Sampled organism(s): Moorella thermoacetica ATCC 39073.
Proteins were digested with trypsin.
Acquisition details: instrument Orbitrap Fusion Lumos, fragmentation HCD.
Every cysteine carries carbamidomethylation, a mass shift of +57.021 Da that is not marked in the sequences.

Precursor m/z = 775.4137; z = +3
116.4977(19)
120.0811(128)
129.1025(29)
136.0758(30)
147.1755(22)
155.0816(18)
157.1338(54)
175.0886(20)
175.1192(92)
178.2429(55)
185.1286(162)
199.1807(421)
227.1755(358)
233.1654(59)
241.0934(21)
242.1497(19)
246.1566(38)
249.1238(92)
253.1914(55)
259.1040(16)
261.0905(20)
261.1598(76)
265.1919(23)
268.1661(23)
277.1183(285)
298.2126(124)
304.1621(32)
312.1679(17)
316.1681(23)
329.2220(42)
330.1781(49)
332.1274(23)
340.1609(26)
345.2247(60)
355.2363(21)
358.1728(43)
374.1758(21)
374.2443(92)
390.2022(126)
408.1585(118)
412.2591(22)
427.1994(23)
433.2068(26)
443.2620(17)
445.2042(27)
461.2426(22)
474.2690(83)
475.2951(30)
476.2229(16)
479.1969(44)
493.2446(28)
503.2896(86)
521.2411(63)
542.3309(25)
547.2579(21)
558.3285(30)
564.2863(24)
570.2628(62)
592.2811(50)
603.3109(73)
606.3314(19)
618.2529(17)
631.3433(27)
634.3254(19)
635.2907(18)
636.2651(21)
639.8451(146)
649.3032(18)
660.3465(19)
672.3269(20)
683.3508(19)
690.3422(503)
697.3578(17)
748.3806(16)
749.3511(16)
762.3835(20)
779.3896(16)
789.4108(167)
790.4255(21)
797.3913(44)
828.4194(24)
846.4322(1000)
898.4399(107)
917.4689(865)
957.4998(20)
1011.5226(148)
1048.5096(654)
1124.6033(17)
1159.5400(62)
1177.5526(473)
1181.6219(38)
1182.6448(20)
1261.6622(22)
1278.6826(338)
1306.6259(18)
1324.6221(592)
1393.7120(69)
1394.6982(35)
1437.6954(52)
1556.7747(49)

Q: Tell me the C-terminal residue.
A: R = arginine.

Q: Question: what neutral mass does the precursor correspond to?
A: With 1.00728 as the proton mass, (m/z − 1.00728) × 3 = 2323.219 Da.

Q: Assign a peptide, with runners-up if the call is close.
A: IAIIGGSGVYDPGILTNIHEER
Chance of being right: 0.99
Next best: none

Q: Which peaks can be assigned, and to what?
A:
| m/z | ion |
|---|---|
| 136.0758 | imm Y |
| 157.1338 | a2 |
| 175.1192 | y1 |
| 185.1286 | b2 |
| 259.1040 | internal GGSG |
| 268.1661 | internal PGI |
| 298.2126 | b3 |
| 304.1621 | y2 |
| 355.2363 | internal AIIG |
| 433.2068 | y3 |
| 570.2628 | y4 |
| 639.8451 | y11²⁺ |
| 683.3508 | y5 |
| 697.3578 | y12²⁺ |
| 797.3913 | y6 |
| 828.4194 | y14²⁺ |
| 898.4399 | y7 |
| 1011.5226 | y8 |
| 1124.6033 | y9 |
| 1181.6219 | y10 |
| 1261.6622 | y11-NH3 |
| 1278.6826 | y11 |
| 1393.7120 | y12 |
| 1556.7747 | y13 |
Likely also present: ILFEMAGVSEEVAR, charge 2, m/z 775.90; its peaks: b2 227.1755, y2 246.1566, y3 345.2247, b3 374.2443, y4 474.2690, b4 503.2896, y5 603.3109, b5 634.3254, y6 690.3422, b7 762.3835, y7 789.4108, y8 846.4322, y9 917.4689, y10 1048.5096, y11 1177.5526, y12 1324.6221